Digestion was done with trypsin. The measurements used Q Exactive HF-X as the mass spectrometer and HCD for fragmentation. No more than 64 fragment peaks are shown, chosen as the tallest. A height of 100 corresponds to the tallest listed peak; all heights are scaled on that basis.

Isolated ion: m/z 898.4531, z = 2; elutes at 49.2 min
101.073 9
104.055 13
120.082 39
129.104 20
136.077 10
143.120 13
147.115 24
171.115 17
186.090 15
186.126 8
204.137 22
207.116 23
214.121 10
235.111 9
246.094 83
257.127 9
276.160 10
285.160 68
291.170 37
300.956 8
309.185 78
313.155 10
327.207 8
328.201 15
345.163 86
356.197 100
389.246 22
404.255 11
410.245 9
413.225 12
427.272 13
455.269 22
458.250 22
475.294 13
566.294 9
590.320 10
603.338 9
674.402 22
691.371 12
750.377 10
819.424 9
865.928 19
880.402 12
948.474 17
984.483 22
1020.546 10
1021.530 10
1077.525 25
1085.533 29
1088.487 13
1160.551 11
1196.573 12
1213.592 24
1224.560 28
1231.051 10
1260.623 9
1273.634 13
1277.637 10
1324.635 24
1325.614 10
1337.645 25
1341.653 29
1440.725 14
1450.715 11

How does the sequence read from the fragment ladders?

A neutral mass of 1794.892 Da follows from the precursor at m/z 898.4531 with charge 2+.

From the C-terminus, the y series, with water plus one proton (19.018) as its origin:
y1 147.115: +128.097 = K
y2 276.160: +129.045 = E
y3 389.246: +113.086 = L/I
y5 603.338: +214.092 = a gap that may be D + V (this step gives no order)
y6 750.377: +147.039 = M(+15.99)
y8 984.483: +234.106 = a gap that may be A + Y, or F + S, or H + P (this step gives no order)
y9 1085.533: +101.050 = T
y10 1213.592: +128.059 = Q
y11 1341.653: +128.061 = Q
y12 1440.725: +99.072 = V
The whole peptide (MH+) lies 355.17 above the last y ion, matching a stretch that the mass alone does not identify

b series, N-terminal end first, starting from the mass of a proton (1.007):
b2 171.115: +170.108 = a gap that may be A + V, or G + L/I (this step gives no order)
b3 285.160: +114.045 = N
b4 356.197: +71.037 = A
b5 455.269: +99.072 = V

These singly charged ions give only part of the sequence: [170.108 Da]NAVQQT[234.106 Da]M(ox)[214.092 Da]LEK. Each L may be isoleucine.

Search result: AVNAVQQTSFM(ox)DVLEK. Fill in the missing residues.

170.108: AV, 170.106 by calculation
234.106: SF, 234.100 by calculation
214.092: DV, 214.095 by calculation
The whole peptide comes to 1794.882 Da, against 1794.892 measured.

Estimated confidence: 90%
Peak labels:
b4: 356.197
b3: 285.160
Imm-F: 120.082
y9: 1085.533
y11: 1341.653
y11-NH3: 1324.635
y1: 147.115
y10: 1213.592
y8: 984.483
b5: 455.269
y3: 389.246
y1-H2O: 129.104
b2: 171.115
a4: 328.201
y12: 1440.725
Imm-M: 104.055
a5: 427.272
a2: 143.120
y10-NH3: 1196.573
y9-CH4SO: 1021.530
y2: 276.160
y6: 750.377
Imm-Q: 101.073
y5: 603.338
b6-NH3: 566.294
Likely also present: MNVLLM(ox)EEQTDALSGK [z=2] - y2 204.137, b2 246.094, y3 291.170, b3 345.163, y4 404.255, b4 458.250, y5 475.294, y6 590.320, y7 691.371, y9 948.474, y10 1077.525, y11 1224.560, y12 1337.645